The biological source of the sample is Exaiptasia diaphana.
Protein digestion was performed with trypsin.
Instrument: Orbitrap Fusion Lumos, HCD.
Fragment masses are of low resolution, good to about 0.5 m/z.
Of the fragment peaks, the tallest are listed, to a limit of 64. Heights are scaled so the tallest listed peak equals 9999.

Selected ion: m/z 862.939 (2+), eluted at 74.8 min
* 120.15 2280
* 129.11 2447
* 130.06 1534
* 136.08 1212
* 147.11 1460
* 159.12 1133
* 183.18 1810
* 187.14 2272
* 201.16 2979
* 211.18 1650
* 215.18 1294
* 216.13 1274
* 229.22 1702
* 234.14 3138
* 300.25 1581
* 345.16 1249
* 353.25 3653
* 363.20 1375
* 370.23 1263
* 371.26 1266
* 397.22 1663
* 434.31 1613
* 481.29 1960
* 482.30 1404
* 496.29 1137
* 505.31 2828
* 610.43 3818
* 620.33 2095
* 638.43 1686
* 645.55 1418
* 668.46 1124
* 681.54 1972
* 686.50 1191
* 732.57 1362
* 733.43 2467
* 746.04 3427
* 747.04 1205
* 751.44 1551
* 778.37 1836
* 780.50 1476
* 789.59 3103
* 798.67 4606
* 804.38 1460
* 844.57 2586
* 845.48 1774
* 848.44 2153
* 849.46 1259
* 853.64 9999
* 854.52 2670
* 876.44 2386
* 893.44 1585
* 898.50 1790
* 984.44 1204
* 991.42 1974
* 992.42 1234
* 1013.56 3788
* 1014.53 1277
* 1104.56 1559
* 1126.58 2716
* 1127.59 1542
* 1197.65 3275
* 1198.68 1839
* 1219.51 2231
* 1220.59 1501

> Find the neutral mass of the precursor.
Using (m/z − 1.00728) × 2, the mass is 1723.863 Da.

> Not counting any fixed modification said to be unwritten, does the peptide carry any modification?
Modifications to report: none.

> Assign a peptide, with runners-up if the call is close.
1) EVEGLAIDFLNDYVK - confident, 99%

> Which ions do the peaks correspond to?
120.15	imm(F)
129.11	y1-H2O+
136.08	imm(Y)
147.11	y1+
201.16	a2+
211.18	b2-H2O+
229.22	b2+
397.22	b4-H2O+
620.33	y5-H2O+
638.43	y5+
733.43	y6-H2O+
751.44	y6+
789.59	y14-H2O++
798.67	y14++
853.64	prec-H2O++
898.50	y7+
1013.56	y8+
1014.53	y8+ isotope
1126.58	y9+
1127.59	y9+ isotope
1197.65	y10+
1198.68	y10+ isotope

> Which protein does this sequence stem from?
RNA helicase (A0A913XWY2), residues 347 to 361.

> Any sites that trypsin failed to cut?
None.

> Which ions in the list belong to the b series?
b2.

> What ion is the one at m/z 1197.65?
Ion: y10+. m/z: 1197.65. Corresponds to the last 10 residues (AIDFLNDYVK), charge 1+.